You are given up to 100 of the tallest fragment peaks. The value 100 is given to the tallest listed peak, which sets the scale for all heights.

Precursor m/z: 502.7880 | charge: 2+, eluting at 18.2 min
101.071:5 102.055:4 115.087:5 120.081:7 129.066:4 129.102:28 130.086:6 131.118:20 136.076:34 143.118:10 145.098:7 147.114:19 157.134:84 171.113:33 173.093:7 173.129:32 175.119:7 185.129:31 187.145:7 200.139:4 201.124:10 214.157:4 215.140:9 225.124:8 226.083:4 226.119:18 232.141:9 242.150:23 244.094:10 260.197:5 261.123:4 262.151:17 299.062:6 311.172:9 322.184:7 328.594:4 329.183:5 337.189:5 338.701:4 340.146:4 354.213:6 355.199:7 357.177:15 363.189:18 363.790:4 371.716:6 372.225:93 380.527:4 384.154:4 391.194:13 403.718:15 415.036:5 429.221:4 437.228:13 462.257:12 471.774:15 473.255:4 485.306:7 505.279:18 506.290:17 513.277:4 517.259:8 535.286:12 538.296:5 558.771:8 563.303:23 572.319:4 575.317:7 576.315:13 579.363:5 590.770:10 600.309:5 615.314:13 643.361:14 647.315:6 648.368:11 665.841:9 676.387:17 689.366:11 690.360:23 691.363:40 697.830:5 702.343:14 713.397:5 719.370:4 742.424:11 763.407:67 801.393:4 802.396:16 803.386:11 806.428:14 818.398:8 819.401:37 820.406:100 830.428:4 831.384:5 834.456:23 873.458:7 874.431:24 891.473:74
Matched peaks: y1 (147.114); y3 (363.189); y4 (462.257); y5 (563.303); y6 (676.387); y6^2+ (338.701); y8 (834.456); y9 (891.473); b2 (171.113); b3 (242.150); b4 (329.183); y1-H2O (129.102); y1-NH3 (130.086); y9-H2O (873.458); b4-H2O (311.172); a2 (143.118); a3 (214.157)
ID: LGASITVTDK (very strong, 99%)
Calculated mass: 1003.5550 Da | Backbone bonds with an ion: 8 of 9 | From protein: 3-phosphoshikimate 1-carboxyvinyltransferase (aroA, F0RDQ4) | Location: 334-343 | Neutral mass: 1003.561 Da | Order not shown by the fragments: T8-D9

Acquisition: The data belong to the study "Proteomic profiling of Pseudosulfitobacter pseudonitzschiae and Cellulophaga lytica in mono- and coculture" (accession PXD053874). Species listed for the study: Cellulophaga lytica and Pseudosulfitobacter pseudonitzschiae. Sample conditions: material: cells from agar colonies; medium: RMAR agar (1.2% agar). The protein sample was treated with trypsin for digestion. The spectra come from Orbitrap Exploris 480, and fragmentation was by HCD.